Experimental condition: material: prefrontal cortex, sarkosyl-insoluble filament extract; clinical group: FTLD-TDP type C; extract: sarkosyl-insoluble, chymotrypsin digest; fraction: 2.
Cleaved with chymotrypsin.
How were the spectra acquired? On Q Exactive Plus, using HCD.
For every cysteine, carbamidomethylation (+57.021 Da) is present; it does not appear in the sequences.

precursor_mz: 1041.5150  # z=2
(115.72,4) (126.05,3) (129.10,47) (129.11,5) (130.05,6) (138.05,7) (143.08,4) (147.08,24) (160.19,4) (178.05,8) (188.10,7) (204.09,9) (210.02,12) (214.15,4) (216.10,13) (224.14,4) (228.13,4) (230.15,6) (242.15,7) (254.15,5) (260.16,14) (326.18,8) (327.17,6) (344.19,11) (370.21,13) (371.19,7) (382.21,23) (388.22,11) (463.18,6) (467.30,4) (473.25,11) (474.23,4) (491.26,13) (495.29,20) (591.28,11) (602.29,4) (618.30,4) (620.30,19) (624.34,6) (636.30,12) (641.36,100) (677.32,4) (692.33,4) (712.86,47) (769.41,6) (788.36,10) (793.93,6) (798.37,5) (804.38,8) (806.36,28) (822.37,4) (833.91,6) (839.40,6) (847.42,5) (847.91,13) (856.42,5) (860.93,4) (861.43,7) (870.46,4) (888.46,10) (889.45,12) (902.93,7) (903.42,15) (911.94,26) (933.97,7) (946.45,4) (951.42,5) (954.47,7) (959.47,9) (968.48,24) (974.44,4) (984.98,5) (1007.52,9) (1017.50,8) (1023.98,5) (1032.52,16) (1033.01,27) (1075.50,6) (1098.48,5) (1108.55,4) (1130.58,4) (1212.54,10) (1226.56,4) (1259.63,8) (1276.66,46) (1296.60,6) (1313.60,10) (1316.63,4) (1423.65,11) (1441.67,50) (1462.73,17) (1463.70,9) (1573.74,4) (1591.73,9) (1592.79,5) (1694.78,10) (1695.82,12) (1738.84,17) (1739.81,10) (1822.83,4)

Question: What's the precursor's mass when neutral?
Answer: From (m/z − 1.00728) × 2 we get 2081.015 Da.

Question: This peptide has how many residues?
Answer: A total of 19 residues.

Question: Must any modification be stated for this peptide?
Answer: None.

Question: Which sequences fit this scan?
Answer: NTKFEGEPATHTQPGVQLQ
Est. probability: 99%

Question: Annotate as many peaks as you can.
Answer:
* 147.08 = y1+
* 260.16 = y2+
* 388.22 = y3+
* 641.36 = y6+
* 769.41 = y7+
* 870.46 = y8+
* 1007.52 = y9+
* 1108.55 = y10+
* 1276.66 = y12+
* 1462.73 = y14+
* 1738.84 = y16+
* 933.97 = y17++
* 216.10 = b2+
* 344.19 = b3+
* 491.26 = b4+
* 620.30 = b5+
* 677.32 = b6+
* 806.36 = b7+
* 903.42 = b8+
* 974.44 = b9+
* 1075.50 = b10+
* 1212.54 = b11+
* 1313.60 = b12+
* 1441.67 = b13+
* 798.37 = b15++
* 847.91 = b16++
* 911.94 = b17++
* 968.48 = b18++
* 130.05 = y1-NH3+
* 242.15 = y2-H2O+
* 370.21 = y3-H2O+
* 371.19 = y3-NH3+
* 624.34 = y6-NH3+
* 1259.63 = y12-NH3+
* 1573.74 = y15-H2O+
* 860.93 = y16-H2O++
* 326.18 = b3-H2O+
* 327.17 = b3-NH3+
* 473.25 = b4-H2O+
* 474.23 = b4-NH3+
* 602.29 = b5-H2O+
* 788.36 = b7-H2O+
* 1296.60 = b12-NH3+
* 1423.65 = b13-H2O+
* 839.40 = b16-NH3++
* 902.93 = b17-H2O++
* 959.47 = b18-H2O++
* 188.10 = a2+
* 1032.52 = precursor-H2O++
* 1033.01 = precursor-NH3++
* 228.13 = int(VQ)
* 230.15 = int(TK)
* 254.15 = int(PGV)
* 382.21 = int(QPGV)
* 463.18 = int(FEGE)
* 495.29 = int(PGVQL)
* 636.30 = int(PATHTQ)
* 861.43 = y16-H2O++ isotope